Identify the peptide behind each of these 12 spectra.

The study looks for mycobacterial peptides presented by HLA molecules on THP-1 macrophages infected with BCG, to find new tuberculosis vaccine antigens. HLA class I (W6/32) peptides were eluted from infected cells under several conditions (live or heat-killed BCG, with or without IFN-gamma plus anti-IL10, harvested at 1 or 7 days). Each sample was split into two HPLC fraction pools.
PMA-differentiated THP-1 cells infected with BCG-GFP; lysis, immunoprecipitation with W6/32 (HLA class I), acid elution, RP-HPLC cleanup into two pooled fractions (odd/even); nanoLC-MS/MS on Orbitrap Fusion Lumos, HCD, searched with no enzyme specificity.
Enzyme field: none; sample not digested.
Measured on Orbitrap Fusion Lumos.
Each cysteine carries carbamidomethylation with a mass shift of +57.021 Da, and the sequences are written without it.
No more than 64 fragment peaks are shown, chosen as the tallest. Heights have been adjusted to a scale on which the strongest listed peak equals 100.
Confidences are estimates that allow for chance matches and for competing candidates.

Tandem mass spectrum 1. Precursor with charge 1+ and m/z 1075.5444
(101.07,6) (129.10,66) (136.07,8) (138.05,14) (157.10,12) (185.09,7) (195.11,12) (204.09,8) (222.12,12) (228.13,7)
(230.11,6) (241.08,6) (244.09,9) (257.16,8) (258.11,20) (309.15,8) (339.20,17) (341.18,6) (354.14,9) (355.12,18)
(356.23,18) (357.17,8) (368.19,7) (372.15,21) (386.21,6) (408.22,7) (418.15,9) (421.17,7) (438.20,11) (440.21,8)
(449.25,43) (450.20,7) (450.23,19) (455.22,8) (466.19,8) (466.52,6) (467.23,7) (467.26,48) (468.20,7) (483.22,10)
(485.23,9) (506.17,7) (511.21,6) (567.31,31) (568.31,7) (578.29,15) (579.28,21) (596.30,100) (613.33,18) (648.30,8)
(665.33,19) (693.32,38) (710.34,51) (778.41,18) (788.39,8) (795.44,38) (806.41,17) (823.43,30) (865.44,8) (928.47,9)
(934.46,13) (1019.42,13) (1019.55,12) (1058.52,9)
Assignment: [Gln->pyro-Glu]-QVKQENISF, probability 99%
Ion assignments:
- b(5), 596.30
- b(6), 710.34
- b(4), 467.26
- b(4)-18, 449.25
- b(6)-17, 693.32
- a(7), 795.44
- b(7), 823.43
- int. QEN, 372.15
- b(5)-17, 579.28
- int. QE, 258.11
- b(4)-17, 450.23
- int. VKQ, 356.23
- b(3), 339.20
- b(7)-17, 806.41
- b(5)-18, 578.29
- int. QENI, 485.23
- int. EN, 244.09
- int. QEN-18, 354.14
- parent-17, 1058.52
- int. ENI, 357.17
- y(7), 865.44
- int. KQ, 257.16
- a(5), 568.31
- int. NI, 228.13
- imm. Q, 101.07
- int. QE-28, 230.11

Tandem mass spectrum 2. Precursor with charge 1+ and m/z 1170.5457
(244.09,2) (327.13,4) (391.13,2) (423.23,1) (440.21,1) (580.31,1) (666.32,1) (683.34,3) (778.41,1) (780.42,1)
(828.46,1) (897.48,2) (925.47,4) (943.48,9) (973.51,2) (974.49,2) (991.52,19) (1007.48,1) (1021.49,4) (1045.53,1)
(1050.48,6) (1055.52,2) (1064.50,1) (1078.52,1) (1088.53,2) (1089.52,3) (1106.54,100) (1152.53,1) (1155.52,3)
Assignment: DQM[Oxidation]ISRIEY, probability 90%
Ion assignments:
- parent-64, 1106.54
- y(8)-64, 991.52
- b(3)-64, 327.13
- b(8)-64, 925.47
- b(6)-64, 683.34
- b(2), 244.09
- y(8), 1055.52
- b(3), 391.13
- y(6), 780.42
- parent-18, 1152.53
- b(4)-64, 440.21
- y(4), 580.31

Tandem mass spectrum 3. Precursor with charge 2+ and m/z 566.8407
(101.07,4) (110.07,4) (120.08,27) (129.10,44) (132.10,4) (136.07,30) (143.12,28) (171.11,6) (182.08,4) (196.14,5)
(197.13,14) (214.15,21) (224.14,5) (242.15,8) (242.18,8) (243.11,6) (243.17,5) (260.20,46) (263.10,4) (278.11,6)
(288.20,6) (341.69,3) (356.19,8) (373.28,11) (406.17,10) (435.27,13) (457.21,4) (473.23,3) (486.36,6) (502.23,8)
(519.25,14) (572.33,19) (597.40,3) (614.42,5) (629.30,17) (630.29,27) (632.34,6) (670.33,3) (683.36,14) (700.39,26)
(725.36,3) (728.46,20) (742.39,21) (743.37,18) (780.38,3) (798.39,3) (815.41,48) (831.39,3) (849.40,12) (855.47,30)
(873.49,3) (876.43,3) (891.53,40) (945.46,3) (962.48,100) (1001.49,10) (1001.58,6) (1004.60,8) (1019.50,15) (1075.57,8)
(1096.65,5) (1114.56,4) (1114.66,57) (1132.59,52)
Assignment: QLYNQIIKL, probability 99%
Ion assignments:
- y(2), 260.20
- y(7), 891.53
- imm. Y, 136.07
- b(7)-18, 855.47
- b(5)-17, 630.29
- a(2), 214.15
- b(6)-18, 742.39
- y(6), 728.46
- b(6)-17, 743.37
- b(5)-18, 629.30
- b(4), 519.25
- y(3), 373.28
- int. YNQ, 406.17
- y(2)-18, 242.18
- int. NQI, 356.19
- b(4)-17, 502.23
- b(2), 242.15
- y(8), 1004.60
- b(8), 1001.58
- y(4), 486.36
- y(2)-17, 243.17
- y(5), 614.42
- b(2)-18, 224.14
- y(1), 132.10
- a(1), 101.07
- y(5)-17, 597.40

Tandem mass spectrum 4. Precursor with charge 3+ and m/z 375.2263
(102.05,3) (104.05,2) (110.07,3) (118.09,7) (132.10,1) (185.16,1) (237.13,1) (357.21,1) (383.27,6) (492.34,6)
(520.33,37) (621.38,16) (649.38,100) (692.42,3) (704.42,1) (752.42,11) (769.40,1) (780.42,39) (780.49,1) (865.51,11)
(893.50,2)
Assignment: RLLHEMILV, probability 99%
Ion assignments:
- b(5), 649.38
- b(6), 780.42
- b(4), 520.33
- a(5), 621.38
- a(7), 865.51
- a(6), 752.42
- y(1), 118.09
- a(4), 492.34
- b(3), 383.27
- imm. H, 110.07
- imm. E, 102.05
- b(7), 893.50
- imm. M, 104.05

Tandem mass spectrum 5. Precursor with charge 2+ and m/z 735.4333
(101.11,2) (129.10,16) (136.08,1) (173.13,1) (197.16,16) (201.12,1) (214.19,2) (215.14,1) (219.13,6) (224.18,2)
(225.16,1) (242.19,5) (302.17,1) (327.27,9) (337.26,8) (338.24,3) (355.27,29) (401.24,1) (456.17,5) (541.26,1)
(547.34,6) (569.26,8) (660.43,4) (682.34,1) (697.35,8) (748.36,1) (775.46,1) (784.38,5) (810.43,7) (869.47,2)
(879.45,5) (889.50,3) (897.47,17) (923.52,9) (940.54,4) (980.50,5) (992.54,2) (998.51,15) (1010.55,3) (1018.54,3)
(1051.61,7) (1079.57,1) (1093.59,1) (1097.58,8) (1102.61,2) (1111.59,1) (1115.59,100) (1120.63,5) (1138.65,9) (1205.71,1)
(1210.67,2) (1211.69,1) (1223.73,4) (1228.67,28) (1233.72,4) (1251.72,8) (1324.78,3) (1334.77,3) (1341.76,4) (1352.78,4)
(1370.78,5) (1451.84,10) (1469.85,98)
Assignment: KIIPENDIKSLTV, probability 99%
Ion assignments:
- y(10), 1115.59
- parent, 1469.85
- b(3), 355.27
- y(11), 1228.67
- b(10), 1138.65
- a(3), 327.27
- b(8), 923.52
- b(11), 1251.72
- y(10)-18, 1097.58
- int. PENDI, 569.26
- b(3)-18, 337.26
- int. PENDIK, 697.35
- b(7), 810.43
- b(9), 1051.61
- y(5), 547.34
- y(2), 219.13
- int. PEND, 456.17
- b(10)-18, 1120.63
- b(2), 242.19
- b(11)-18, 1233.72
- y(12), 1341.76
- y(6), 660.43
- b(12), 1352.78
- a(11), 1223.73
- y(9), 1018.54
- b(3)-17, 338.24
- b(12)-18, 1334.77
- a(12), 1324.78
- y(8), 889.50
- b(2)-18, 224.18
- a(1), 101.11
- a(2), 214.19
- y(11)-18, 1210.67
- y(2)-18, 201.12
- y(7), 775.46
- b(2)-17, 225.16
- int. LT, 215.14
- y(4)-18, 401.24
- int. SLT, 302.17

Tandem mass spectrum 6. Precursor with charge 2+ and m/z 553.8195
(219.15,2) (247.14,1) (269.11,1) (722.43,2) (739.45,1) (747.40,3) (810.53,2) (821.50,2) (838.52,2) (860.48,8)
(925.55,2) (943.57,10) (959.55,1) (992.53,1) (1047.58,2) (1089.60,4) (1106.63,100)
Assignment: RARELLVSY, probability 90%
Ion assignments:
- parent, 1106.63
- b(6)-17, 722.43
- b(7), 838.52
- b(8), 925.55
- b(7)-17, 821.50
- a(7), 810.53
- y(2), 269.11
- b(6), 739.45

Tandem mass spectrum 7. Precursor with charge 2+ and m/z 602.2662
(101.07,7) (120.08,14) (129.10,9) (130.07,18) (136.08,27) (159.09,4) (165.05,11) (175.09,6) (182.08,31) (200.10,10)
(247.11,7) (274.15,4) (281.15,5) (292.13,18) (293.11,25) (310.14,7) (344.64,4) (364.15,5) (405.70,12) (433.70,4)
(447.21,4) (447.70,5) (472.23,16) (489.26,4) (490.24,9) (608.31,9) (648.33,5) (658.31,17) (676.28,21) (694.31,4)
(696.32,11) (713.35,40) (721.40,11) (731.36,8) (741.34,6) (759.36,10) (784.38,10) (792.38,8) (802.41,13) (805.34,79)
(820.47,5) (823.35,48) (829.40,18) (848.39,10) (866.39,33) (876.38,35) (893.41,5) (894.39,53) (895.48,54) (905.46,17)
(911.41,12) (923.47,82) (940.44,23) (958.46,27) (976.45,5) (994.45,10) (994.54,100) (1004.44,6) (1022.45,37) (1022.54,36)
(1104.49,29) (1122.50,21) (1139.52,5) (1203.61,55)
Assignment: EGFRWM[Oxidation]AQY, probability 99%
Ion assignments:
- b(6)-18, 805.34
- b(7), 894.39
- b(6), 823.35
- b(8), 1022.45
- b(7)-18, 876.38
- a(7), 866.39
- y(1), 182.08
- imm. Y, 136.08
- y(2)-17, 293.11
- y(2)-18, 292.13
- b(5)-18, 658.31
- b(4)-18, 472.23
- imm. F, 120.08
- b(6)-64, 759.36
- a(8), 994.45
- b(4), 490.24
- imm. Q, 101.07
- y(2), 310.14
- b(8)-18, 1004.44
- y(3)-17, 364.15
- b(7)^2, 447.70
- imm. W, 159.09

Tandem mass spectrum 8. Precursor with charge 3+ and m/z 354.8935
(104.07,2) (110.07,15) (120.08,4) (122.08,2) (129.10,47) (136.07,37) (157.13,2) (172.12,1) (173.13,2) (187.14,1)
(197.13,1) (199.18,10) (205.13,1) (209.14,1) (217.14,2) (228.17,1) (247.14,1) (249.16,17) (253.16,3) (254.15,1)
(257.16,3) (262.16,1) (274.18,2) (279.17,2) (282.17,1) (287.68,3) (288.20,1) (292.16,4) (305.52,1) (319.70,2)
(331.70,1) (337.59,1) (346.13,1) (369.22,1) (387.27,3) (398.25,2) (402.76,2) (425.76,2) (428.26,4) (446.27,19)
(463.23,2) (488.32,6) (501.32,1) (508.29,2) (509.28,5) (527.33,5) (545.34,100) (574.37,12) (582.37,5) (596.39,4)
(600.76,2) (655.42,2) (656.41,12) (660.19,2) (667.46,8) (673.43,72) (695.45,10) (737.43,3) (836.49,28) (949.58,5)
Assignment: ILYKGTLRV, probability 99%
Ion assignments:
- y(5), 545.34
- y(6), 673.43
- imm. Y, 136.07
- y(7), 836.49
- y(6)-17, 656.41
- a(2), 199.18
- y(4), 488.32
- y(8), 949.58
- y(5)-18, 527.33
- int. YK, 292.16
- int. GTLR, 428.26
- y(3), 387.27
- y(2)-17, 257.16
- b(5)-18^2, 279.17
- y(2), 274.18
- y(6)-18, 655.42

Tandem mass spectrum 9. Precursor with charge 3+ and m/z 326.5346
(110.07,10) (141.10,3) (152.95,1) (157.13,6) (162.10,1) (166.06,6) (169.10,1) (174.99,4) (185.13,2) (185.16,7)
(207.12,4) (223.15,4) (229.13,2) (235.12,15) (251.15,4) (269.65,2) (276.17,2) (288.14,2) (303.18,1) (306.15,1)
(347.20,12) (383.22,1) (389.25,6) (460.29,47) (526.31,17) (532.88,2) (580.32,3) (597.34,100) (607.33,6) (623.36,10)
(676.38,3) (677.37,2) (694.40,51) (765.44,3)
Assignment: VLAPHLTRA, probability 99%
Ion assignments:
- y(5), 597.34
- y(6), 694.40
- y(4), 460.29
- int. PH, 235.12
- y(3), 347.20
- imm. H, 110.07
- a(2), 185.16
- int. LA-28, 157.13
- int. HL, 251.15
- int. PH-28, 207.12
- int. HL-28, 223.15
- y(5)-17, 580.32
- y(6)-18, 676.38
- int. AP-28, 141.10
- y(7), 765.44
- y(2)-17, 229.13
- y(6)-17, 677.37
- int. LA, 185.13
- int. AP, 169.10
- int. APH, 306.15
- y(7)^2, 383.22

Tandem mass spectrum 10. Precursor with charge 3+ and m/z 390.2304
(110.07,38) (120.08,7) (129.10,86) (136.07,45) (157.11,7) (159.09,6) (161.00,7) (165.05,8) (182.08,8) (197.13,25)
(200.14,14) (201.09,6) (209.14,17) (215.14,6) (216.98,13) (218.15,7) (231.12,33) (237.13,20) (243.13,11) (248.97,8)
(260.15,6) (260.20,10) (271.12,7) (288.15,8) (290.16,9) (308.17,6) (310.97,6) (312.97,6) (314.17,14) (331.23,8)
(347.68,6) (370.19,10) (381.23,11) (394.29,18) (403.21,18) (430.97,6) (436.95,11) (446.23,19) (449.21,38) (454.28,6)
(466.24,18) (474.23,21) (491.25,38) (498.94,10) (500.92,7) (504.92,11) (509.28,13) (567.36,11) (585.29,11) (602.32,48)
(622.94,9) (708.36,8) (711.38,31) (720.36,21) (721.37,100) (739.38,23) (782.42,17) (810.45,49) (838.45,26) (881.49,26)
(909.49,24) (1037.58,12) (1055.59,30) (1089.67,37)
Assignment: RMWKHVAKI, probability 99%
Ion assignments:
- b(5)-18, 721.37
- a(6), 810.45
- b(4), 602.32
- imm. H, 110.07
- a(5), 711.38
- a(7), 881.49
- b(6), 838.45
- b(7), 909.49
- b(5), 739.38
- b(3), 474.23
- a(3), 446.23
- b(8), 1037.58
- b(4)-17, 585.29
- y(5), 567.36
- y(2), 260.20
- b(5)^2, 370.19
- b(2), 288.15
- y(3), 331.23
- b(2)-17, 271.12
- imm. W, 159.09
- a(2), 260.15
- int. HVA, 308.17

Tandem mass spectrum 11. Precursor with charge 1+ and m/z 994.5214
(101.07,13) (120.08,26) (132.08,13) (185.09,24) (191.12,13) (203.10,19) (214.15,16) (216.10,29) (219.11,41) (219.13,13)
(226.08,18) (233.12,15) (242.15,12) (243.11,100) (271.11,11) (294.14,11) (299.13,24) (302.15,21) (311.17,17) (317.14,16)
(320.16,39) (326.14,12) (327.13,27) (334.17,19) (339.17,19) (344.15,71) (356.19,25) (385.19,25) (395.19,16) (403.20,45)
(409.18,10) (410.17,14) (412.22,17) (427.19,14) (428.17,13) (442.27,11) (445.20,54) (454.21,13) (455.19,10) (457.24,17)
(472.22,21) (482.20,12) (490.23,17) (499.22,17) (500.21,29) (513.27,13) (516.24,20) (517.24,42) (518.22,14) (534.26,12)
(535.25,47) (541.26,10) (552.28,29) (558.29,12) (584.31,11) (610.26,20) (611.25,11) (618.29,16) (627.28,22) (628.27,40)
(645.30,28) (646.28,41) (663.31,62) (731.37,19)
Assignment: FATTNQISL, probability 99%
Ion assignments:
- int. TNQ, 344.15
- b(6), 663.31
- int. TTNQ, 445.20
- b(5), 535.25
- b(4)-18, 403.20
- b(5)-18, 517.24
- b(6)-17, 646.28
- b(2), 219.11
- b(3), 320.16
- b(6)-18, 645.30
- imm. F, 120.08
- int. NQI, 356.19
- int. TTN-18, 299.13
- int. TNQI, 457.24
- int. TTN, 317.14
- b(5)-17, 518.22
- a(2), 191.12
- y(2), 219.13
- imm. Q, 101.07
- int. TNQ-18, 326.14
- y(4)-18, 442.27

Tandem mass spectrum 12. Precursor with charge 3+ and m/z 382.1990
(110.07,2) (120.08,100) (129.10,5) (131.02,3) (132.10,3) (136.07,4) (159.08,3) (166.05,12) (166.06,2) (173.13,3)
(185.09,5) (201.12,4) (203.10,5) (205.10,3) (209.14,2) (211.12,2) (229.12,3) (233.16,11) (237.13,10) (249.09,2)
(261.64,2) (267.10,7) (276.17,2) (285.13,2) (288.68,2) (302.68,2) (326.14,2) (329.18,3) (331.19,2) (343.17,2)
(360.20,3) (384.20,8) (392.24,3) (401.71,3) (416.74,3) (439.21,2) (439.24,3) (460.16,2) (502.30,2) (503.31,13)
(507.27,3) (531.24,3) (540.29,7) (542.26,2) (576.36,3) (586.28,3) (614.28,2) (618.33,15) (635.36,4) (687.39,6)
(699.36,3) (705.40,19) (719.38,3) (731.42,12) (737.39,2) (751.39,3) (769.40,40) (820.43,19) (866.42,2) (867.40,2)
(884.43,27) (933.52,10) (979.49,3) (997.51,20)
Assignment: FLDARFKTM[Oxidation], probability 99%
Ion assignments:
- imm. F, 120.08
- y(6), 769.40
- y(7), 884.43
- y(8), 997.51
- y(6)-64, 705.40
- y(7)-64, 820.43
- int. ARFK, 503.31
- y(1), 166.05
- a(2), 233.16
- y(8)-64, 933.52
- y(2), 267.10
- y(2)-64, 203.10
- int. LD-28, 201.12
- y(6)-18, 751.39
- int. LD, 229.12
- y(2)-18, 249.09
- y(7)-18, 866.42
- int. FK, 276.17
- y(4), 542.26
- y(7)-17, 867.40
- int. DAR, 343.17